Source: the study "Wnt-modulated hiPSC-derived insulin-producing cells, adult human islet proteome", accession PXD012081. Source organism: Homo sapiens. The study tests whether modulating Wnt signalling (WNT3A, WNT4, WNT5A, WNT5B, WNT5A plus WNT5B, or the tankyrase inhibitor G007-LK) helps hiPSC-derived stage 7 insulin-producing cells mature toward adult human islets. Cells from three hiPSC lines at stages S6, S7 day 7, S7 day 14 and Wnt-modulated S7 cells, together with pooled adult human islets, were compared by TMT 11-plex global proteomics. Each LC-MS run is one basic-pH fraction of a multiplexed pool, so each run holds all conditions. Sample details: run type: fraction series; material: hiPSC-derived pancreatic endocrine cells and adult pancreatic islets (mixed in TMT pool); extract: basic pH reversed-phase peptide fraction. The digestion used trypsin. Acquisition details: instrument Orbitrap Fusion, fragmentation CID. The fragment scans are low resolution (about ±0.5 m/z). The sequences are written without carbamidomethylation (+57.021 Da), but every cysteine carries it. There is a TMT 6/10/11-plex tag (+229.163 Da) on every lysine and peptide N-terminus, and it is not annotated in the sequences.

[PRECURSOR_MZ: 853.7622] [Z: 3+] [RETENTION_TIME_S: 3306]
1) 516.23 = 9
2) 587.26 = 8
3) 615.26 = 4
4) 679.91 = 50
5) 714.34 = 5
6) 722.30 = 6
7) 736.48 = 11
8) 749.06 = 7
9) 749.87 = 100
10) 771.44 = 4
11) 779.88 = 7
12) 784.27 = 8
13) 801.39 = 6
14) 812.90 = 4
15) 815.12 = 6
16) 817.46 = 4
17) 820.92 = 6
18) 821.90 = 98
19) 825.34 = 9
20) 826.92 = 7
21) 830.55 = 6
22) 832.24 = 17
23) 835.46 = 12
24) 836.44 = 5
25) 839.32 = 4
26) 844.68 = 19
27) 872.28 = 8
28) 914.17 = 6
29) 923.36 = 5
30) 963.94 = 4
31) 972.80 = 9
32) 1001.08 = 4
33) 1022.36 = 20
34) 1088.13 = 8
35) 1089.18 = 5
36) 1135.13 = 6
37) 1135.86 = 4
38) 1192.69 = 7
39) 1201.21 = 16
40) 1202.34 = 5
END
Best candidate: SRQPSGAGLCDISEGTVVPEDR
P(correct): 0.90
Calculated mass: 2558.2598 Da | Intensity explained: 36% | Bond coverage: 7 of 21 | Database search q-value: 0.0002 | Protein's organism: Homo sapiens | Observed mass: 2558.265 Da | Order not fixed by the main ion series: S1-D11, G15-T16, P19-R22
Labelled peaks: 516.23: y4 | 679.91: b11^2 | 736.48: b12^2 | 779.88: b13^2 | 825.34: b6-NH3 | 835.46: b14-H2O^2 | 844.68: b14^2 | 872.28: y8 | 923.36: b16^2 | 972.80: b17^2 | 1022.36: b18^2 | 1088.13: y10 | 1089.18: y10 iso1 | 1201.21: y11 | 1202.34: y11 iso1